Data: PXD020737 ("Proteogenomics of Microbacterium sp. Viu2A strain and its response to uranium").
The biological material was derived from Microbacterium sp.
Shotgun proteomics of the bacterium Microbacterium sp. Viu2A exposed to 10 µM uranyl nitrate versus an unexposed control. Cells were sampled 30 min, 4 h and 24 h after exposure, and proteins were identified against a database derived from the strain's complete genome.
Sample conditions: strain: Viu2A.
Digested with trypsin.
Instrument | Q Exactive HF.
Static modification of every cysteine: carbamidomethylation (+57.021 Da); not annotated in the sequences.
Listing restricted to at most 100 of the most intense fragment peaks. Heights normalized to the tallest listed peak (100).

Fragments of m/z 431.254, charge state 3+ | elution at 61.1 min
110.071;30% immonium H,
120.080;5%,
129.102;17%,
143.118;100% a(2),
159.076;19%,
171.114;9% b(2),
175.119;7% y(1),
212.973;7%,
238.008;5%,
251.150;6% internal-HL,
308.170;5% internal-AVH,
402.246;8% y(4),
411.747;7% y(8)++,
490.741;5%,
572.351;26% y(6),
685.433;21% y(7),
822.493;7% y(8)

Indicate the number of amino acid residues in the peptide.
13 amino acid residues.

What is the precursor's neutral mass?
Taking the proton mass 1.00728 off the m/z and then multiplying by 3 gives 1290.740 Da.

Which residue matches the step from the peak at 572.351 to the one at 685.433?
The match is leucine or isoleucine (L/I): gap 113.082, residue mass 113.084.

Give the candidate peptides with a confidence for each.
#1 GIEAVHLAVGVAR, confident

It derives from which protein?
AAA family ATPase (MLI01_05910, A0A4Y4B258, Microbacterium maritypicum), residues 120 to 132 (other genes whose proteins hold it: 3).

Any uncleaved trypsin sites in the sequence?
No missed sites.

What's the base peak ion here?
Assignment for m/z 143.118: a(2), i.e. the first 2 residues (GI), charge 1+, minus CO.